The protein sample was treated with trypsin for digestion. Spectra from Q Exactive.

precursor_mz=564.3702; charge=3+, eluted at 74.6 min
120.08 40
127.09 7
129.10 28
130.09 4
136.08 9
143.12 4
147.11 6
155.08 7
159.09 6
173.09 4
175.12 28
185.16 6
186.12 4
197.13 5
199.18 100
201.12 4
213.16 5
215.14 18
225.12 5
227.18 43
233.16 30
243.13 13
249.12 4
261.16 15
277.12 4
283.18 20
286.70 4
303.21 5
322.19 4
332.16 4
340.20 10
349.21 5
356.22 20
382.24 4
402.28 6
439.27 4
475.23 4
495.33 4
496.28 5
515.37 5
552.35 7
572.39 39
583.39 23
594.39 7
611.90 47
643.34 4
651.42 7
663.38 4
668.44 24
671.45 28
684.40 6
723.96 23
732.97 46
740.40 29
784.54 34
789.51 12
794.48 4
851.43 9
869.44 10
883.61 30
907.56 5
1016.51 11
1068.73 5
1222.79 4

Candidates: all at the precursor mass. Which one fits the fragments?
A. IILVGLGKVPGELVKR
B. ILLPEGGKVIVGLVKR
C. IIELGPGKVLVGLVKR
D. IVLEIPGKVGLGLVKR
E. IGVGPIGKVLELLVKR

C fits best.

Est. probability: 99%
Matched peaks:
175.12: y1
303.21: y2
402.28: y3
515.37: y4
572.39: y5
286.70: y5²⁺
671.45: y6
784.54: y7
883.61: y8
1068.73: y10
583.39: y11²⁺
1222.79: y12
611.90: y12²⁺
668.44: y13²⁺
732.97: y14²⁺
789.51: y15²⁺
227.18: b2
356.22: b3
907.56: b9
723.96: y14-H2O²⁺
199.18: a2
127.09: GP-CO internal
155.08: GP internal
185.16: VL-CO internal
186.12: GK internal
213.16: VL internal
215.14: IE-CO internal
225.12: IE-H2O internal
243.13: IE internal
283.18: PGK internal
340.20: GPGK internal
382.24: PGKV internal
495.33: PGKVL internal
Another precursor seems to contribute: IFEPFFTTK/2 at m/z 565.30, with y1 147.11, b2 261.16, y3 349.21, y4 496.28, y6 740.40, y7 869.44, y8 1016.51